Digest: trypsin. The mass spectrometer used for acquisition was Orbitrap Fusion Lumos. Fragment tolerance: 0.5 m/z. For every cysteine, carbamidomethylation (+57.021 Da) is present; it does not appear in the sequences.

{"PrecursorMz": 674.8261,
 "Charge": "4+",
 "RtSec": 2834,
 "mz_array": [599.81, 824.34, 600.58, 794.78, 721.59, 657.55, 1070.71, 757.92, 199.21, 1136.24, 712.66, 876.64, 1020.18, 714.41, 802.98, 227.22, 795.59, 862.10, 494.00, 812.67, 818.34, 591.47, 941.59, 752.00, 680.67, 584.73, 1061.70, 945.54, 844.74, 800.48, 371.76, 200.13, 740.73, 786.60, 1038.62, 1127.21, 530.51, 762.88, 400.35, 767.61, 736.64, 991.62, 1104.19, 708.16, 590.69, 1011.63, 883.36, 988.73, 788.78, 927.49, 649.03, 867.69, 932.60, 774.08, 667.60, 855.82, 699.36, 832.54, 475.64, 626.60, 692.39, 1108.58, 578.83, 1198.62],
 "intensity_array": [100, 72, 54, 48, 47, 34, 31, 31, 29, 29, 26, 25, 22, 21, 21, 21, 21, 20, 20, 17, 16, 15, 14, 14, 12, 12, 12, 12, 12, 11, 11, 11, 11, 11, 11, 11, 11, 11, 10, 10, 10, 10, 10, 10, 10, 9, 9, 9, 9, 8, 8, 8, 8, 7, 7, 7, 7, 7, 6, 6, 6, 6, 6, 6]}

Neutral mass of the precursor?
It comes to 2695.275 Da, via (m/z − 1.00728) × 4.

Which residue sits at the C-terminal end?
R, arginine.

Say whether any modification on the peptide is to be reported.
Yes, as follows: oxidation on M11.

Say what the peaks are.
y10^2 = 599.81 | y21^3 = 824.34 | y13^2 = 794.78 | y12^2 = 721.59 | y11^2 = 657.55 | y18^2 = 1070.71 | y19^3 = 757.92 | a2 = 199.21 | y19^2 = 1136.24 | y14^2 = 876.64 | y17^2 = 1020.18 | b2 = 227.22 | y22^3 = 862.10 | y8^2 = 494.00 | y17^3 = 680.67 | y14^3 = 584.73 | b9 = 945.54 | y20^3 = 800.48 | y6^2 = 371.76 | y13^3 = 530.51 | y16^2 = 991.62 | b9-H2O = 927.49 | b12^2 = 692.39 | b10 = 1108.58 | y10 = 1198.62

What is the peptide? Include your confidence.
ILAQMTGTEYM(+15.99)QDPDEDALRRAR
Estimated probability: 99%